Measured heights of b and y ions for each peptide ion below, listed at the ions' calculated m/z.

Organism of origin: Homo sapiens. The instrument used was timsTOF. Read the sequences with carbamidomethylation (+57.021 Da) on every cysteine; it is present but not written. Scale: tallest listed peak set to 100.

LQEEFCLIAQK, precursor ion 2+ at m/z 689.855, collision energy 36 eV
346.208 91 y3
459.293 72 y4
500.235 50 b4
572.377 10 y5
647.304 80 b5
732.407 79 y6
879.476 89 y7
1008.518 100 y8
1137.561 62 y9
1232.598 10 b10

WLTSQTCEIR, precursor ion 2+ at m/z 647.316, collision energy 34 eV
300.171 33 b2
401.218 47 b3
577.276 24 y4
678.324 47 y5
806.383 47 y6
893.415 60 y7
994.462 71 y8
1107.546 100 y9

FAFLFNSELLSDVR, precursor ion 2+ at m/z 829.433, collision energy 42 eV
274.187 100 y2
366.181 80 b3
702.414 97 y6
831.457 27 y7
918.489 41 y8
1179.600 53 y10

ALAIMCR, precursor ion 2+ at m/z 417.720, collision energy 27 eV
256.166 18 b3
335.150 26 y2
466.190 44 y3
579.274 68 y4
650.311 100 y5
763.395 20 y6

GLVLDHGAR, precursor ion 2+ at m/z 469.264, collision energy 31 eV
246.156 3 y2
270.181 1 b3
303.178 18 y3
383.265 3 b4
440.236 70 y4
498.292 2 b5
555.263 53 y5
635.351 1 b6
668.347 100 y6
692.373 5 b7
763.410 1 b8
767.416 47 y7
880.500 3 y8